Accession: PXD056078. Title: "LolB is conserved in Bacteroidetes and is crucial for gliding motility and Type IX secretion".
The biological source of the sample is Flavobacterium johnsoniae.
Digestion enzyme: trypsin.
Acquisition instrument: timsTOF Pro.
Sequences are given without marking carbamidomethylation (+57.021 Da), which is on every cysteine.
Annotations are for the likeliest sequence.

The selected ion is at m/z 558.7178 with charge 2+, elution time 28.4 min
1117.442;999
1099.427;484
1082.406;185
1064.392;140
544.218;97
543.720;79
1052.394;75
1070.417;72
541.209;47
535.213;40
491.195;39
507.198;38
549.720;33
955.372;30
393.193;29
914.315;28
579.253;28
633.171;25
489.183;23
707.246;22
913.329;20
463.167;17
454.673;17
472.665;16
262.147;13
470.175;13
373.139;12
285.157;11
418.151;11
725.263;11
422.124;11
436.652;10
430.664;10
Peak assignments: no assignments
Sequences that fit: unidentified